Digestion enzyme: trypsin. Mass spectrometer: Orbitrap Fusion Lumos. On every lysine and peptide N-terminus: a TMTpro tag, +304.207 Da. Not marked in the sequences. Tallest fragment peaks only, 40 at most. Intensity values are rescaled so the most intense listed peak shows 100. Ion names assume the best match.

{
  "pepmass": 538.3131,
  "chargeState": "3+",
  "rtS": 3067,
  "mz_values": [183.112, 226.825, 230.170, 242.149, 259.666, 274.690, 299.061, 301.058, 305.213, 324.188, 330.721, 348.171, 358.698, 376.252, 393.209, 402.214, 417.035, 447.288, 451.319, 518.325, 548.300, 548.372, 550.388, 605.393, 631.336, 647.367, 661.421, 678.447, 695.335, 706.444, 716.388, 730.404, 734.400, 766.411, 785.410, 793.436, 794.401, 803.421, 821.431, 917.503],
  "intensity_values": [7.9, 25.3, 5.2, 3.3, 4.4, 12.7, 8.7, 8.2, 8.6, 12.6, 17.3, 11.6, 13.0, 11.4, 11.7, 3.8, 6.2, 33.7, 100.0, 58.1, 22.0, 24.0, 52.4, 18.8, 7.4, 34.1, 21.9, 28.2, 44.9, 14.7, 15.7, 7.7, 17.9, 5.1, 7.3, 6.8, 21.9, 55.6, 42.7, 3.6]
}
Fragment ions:
y1	451.319
y2	548.372
y2^2	274.690
y3	605.393
y4	706.444
b3	548.300
b4	695.335
b5	794.401
b4-CH4SO	631.336
b5-CH4SO	730.404
a5	766.411
intact tag	305.213
Peptide call: GEGM(+15.99)VLTGPK - 99%
Calculated monoisotopic mass: 1611.9151 Da
Matched intensity: 35%
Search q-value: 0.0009
Neutral mass: 1611.917 Da
Stretches of unproven order: G1-G3
Likely co-fragmented peptide: AAAESSIQVK, charge 3, m/z 537.99; its peaks: b2 447.288, b3 518.325, y2 550.388, b4 647.367, y3 678.447, b5 734.400, b6 821.431